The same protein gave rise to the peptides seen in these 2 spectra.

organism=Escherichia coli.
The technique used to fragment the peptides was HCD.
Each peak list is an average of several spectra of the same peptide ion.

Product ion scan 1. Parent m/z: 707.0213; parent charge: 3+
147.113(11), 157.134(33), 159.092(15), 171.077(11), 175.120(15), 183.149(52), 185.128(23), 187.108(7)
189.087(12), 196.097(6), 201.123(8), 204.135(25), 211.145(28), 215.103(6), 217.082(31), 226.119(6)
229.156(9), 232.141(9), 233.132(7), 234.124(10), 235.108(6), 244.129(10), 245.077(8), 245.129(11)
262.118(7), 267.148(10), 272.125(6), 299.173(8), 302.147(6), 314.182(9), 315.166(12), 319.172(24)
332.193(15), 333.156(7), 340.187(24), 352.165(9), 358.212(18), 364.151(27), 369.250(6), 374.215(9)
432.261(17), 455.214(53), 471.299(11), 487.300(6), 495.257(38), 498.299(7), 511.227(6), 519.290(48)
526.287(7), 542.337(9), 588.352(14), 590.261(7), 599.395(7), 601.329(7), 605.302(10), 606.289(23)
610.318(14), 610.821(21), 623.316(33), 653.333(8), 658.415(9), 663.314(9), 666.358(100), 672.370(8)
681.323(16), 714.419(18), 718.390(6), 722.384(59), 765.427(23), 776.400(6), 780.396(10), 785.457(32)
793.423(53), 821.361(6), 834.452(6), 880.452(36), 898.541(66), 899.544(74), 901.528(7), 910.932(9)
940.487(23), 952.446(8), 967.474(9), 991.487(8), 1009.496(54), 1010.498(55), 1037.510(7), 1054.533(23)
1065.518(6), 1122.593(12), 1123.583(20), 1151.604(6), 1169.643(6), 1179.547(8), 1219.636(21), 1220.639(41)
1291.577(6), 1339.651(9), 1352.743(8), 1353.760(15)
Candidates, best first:
  TDFFGLVDGLNFAVQYQGK 99%
Peaks accounted for: 147.113 [y1 +K], 204.135 [y2 +G], 332.193 [y3 +Q], 495.257 [y4 +Y], 623.316 [y5 +Q], 722.384 [y6 +V], 793.423 [y7 +A], 940.487 [y8 +F], 1054.533 [y9 +N], 1339.651 [y12 +DGL], 1009.496 [y18 2+], 217.082 [b2 +TD], 364.151 [b3 +F], 511.227 [b4 +F], 681.323 [b6 +GL], 780.396 [b7 +V], 952.446 [b9 +DG], 1065.518 [b10 +L], 187.108 [y2-NH3], 314.182 [y3-H2O], 315.166 [y3-NH3], 606.289 [y5-NH3], 1037.510 [y9-NH3], 663.314 [b6-H2O], 189.087 [a2], 653.333 [a6], 272.125 [internal VDG], 299.173 [internal AVQ], 333.156 [internal NFA], 352.165 [internal FFG]

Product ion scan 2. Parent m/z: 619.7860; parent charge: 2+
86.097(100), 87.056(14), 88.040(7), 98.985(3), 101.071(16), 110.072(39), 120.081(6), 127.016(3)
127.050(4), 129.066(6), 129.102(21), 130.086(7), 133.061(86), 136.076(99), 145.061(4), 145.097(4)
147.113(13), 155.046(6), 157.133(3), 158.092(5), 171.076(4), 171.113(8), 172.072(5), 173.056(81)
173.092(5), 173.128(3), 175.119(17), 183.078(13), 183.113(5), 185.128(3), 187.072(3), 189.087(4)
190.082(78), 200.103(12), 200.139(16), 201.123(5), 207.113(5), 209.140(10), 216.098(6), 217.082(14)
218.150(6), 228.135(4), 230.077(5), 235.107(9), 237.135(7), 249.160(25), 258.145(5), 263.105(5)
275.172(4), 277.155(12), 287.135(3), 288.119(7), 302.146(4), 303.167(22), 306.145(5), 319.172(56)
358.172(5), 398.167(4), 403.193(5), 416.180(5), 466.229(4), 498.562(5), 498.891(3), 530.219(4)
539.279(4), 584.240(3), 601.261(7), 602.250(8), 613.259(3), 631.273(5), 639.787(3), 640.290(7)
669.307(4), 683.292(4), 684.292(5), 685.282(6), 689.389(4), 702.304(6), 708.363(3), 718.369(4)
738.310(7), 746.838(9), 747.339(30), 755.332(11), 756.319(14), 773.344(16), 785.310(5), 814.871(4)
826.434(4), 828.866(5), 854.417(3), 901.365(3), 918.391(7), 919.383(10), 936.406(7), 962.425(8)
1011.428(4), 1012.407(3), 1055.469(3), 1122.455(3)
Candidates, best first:
  TDAQNTAAYIGN 99%
Peaks accounted for: 133.061 [y1 +N], 190.082 [y2 +G], 303.167 [y3 +I], 466.229 [y4 +Y], 217.082 [b2 +TD], 288.119 [b3 +A], 416.180 [b4 +Q], 530.219 [b5 +N], 631.273 [b6 +T], 702.304 [b7 +A], 773.344 [b8 +A], 936.406 [b9 +Y], 172.072 [y2-H2O], 173.056 [y2-NH3], 398.167 [b4-H2O], 613.259 [b6-H2O], 684.292 [b7-H2O], 685.282 [b7-NH3], 755.332 [b8-H2O], 756.319 [b8-NH3], 918.391 [b9-H2O], 919.383 [b9-NH3], 189.087 [a2], 145.097 [internal TA-CO], 171.113 [internal IG], 173.092 [internal TA], 187.072 [internal DA], 200.103 [internal AQ], 207.113 [internal AY-CO], 216.098 [internal NT], 235.107 [internal AY], 249.160 [internal YI-CO], 277.155 [internal YI], 287.135 [internal NTA], 306.145 [internal AAY], 358.172 [internal NTAA], 86.097 [immonium L/I], 87.056 [immonium N], 88.040 [immonium D], 101.071 [immonium Q], 136.076 [immonium Y]

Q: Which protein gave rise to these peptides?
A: Outer membrane porin C (ompC, P06996).

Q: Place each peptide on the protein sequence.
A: TDFFGLVDGLNFAVQYQGK (155-173), TDAQNTAAYIGN (224-235).

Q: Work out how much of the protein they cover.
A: Coverage by residue: 31 of 367 (8%).